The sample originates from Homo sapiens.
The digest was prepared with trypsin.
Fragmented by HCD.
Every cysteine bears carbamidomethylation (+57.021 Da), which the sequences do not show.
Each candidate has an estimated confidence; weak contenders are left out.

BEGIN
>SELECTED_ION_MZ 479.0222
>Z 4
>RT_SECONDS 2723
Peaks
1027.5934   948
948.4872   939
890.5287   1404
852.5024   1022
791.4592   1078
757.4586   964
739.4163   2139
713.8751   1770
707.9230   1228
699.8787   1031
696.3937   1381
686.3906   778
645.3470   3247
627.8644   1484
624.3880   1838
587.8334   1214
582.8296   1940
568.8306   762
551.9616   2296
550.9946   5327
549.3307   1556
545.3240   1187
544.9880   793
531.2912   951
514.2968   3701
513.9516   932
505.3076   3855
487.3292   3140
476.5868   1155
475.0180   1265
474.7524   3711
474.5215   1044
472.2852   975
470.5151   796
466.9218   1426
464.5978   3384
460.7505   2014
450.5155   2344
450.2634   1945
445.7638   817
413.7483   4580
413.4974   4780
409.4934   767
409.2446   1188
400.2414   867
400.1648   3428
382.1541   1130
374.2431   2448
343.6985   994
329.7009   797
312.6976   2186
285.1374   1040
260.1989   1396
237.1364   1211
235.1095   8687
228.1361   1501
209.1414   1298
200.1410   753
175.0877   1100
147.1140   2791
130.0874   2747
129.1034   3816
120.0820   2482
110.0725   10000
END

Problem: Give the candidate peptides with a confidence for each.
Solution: DFHVVRGHILDHLNLK
Estimated confidence: 0.99

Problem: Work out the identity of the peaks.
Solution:
mz,ion
110.0725,immonium H
120.0820,immonium F
129.1034,y(1)-H2O
130.0874,y(1)-NH3
147.1140,y(1)
200.1410,internal LN-CO
209.1414,internal HV-CO
228.1361,internal LN
235.1095,a(2)
237.1364,internal HV
260.1989,y(2)
285.1374,internal FH
312.6976,y(5)^2+
374.2431,y(3)
382.1541,b(3)-H2O
400.1648,b(3)
413.4974,y(14)^4+
413.7483,y(14)^4+ 13C
450.2634,y(15)^4+
450.5155,y(15)^4+ 13C
472.2852,y(12)^3+
474.5215,p-H2O^4+
474.7524,b(8)^2+
487.3292,y(4)
505.3076,y(13)^3+
513.9516,b(13)^3+
531.2912,b(9)^2+
550.9946,y(14)^3+
551.9616,b(14)^3+
587.8334,b(10)^2+
624.3880,y(5)
645.3470,b(11)^2+
707.9230,y(12)^2+
713.8751,b(12)^2+
739.4163,y(6)
757.4586,y(13)^2+
852.5024,y(7)
948.4872,b(8)